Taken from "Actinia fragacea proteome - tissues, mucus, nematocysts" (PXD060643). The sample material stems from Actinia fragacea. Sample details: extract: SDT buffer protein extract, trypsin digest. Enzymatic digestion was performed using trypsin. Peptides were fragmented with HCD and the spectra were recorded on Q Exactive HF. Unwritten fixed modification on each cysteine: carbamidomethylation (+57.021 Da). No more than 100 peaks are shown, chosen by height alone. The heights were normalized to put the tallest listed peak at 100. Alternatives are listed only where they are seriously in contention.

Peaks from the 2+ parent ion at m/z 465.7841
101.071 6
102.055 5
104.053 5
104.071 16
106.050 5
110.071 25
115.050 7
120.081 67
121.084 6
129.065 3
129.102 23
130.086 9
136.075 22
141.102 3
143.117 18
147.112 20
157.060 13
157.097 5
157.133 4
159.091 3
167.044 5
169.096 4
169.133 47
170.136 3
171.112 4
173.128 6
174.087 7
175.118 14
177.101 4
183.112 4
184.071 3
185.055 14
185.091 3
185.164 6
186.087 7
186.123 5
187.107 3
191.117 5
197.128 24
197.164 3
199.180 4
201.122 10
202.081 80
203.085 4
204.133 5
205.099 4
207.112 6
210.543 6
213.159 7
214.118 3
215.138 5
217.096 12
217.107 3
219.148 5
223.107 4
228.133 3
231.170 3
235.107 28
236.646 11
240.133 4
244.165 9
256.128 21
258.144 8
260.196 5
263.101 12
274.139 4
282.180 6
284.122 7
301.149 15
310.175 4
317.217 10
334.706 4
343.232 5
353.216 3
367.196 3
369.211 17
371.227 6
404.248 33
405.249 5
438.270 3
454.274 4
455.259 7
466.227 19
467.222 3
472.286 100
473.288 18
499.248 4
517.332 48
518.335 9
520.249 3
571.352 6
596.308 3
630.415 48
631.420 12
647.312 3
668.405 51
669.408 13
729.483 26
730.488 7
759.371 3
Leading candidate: SNVLISGLK
Probability: 0.99
PTMs: none
Formula: C41H75N11O13
Calculated mass: 929.5546 Da
Intensity explained: 33%
Backbone bonds with an ion: 7 of 8
From protein: E1 ubiquitin-activating enzyme (LOC116294644, A0A6P8HP33)
Location: 79-87
Order taken from the database: S1-N2
Matched peaks:
  129.10 y1-H2O
  130.09 y1-NH3
  147.11 y1
  174.09 a2
  184.07 b2-H2O
  185.06 b2-NH3
  202.08 b2
  203.09 b2 iso1
  240.13 ISG-H2O internal
  258.14 ISG internal
  260.20 y2
  284.12 b3-NH3
  301.15 b3
  317.22 y3
  371.23 LISG internal
  404.25 y4
  405.25 y4 iso1
  517.33 y5
  518.34 y5 iso1
  630.42 y6
  631.42 y6 iso1
  729.48 y7
  730.49 y7 iso1